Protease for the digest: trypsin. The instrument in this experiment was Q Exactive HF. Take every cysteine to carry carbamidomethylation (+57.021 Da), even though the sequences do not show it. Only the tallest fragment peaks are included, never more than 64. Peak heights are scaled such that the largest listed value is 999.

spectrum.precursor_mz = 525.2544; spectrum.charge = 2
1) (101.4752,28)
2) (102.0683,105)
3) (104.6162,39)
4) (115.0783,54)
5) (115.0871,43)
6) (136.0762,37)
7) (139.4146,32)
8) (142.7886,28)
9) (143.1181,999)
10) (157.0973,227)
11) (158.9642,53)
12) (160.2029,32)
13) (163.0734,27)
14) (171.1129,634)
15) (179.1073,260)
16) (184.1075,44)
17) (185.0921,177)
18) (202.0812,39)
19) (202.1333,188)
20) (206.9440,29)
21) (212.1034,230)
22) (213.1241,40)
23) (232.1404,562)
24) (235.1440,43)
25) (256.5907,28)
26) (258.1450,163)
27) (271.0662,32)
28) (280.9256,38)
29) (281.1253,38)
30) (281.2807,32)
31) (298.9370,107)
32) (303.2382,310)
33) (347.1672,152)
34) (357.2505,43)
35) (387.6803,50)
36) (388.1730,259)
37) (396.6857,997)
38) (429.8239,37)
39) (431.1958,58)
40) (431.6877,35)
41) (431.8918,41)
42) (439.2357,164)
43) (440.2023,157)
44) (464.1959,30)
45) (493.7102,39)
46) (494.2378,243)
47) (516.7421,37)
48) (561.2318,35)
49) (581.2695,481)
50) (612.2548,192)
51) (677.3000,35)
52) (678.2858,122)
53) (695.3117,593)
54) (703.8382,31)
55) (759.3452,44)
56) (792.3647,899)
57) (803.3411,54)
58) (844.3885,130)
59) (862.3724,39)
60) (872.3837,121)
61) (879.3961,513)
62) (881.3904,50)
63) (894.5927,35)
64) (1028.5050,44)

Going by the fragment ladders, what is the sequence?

The precursor sits at m/z 525.2544 with charge 2+, so the neutral mass is 1048.494 Da.

Beginning at water plus a proton (19.018), read the y ions from the C-terminus:
y2 232.1404: +213.1226 = perhaps G + R, or N + V (order unknown)
y3 347.1672: +115.0268 = D
y4 494.2378: +147.0706 = F
y5 581.2695: +87.0317 = S
y6 695.3117: +114.0422 = N
y7 792.3647: +97.0530 = P
y8 879.3961: +87.0314 = S
From the end of the y ladder to the whole peptide (MH+): 170.11 = perhaps A + V, or G + L/I (order unknown)

b series, N-terminal end first, starting from the mass of a proton (1.007):
b2 171.1129: +170.1056 = perhaps A + V, or G + L/I (order unknown)
b3 258.1450: +87.0321 = S

Putting the steps together: <gap 170.1056>SPNSFD<gap 213.1226>. This is not a full sequence.

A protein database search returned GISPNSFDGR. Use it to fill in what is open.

- GI: calculated 170.106, observed 170.1056
- GR: calculated 213.123, observed 213.1226
Its calculated mass is 1048.494 Da, and the precursor gives 1048.494.

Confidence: very strong, 99%
Identified fragments: 143.1181 [a2], 157.0973 [int SP-CO], 171.1129 [b2], 184.1075 [int PN-CO], 185.0921 [int SP], 202.0812 [int NS], 212.1034 [int PN], 232.1404 [y2], 258.1450 [b3], 347.1672 [y3], 387.6803 [y7-H2O²⁺], 388.1730 [y7-NH3²⁺], 396.6857 [y7²⁺], 431.1958 [y8-H2O²⁺], 431.6877 [y8-NH3²⁺], 440.2023 [y8²⁺], 494.2378 [y4], 516.7421 [parent-NH3²⁺], 561.2318 [int PNSFD], 581.2695 [y5], 677.3000 [y6-H2O], 678.2858 [y6-NH3], 695.3117 [y6], 792.3647 [y7], 862.3724 [y8-NH3], 879.3961 [y8]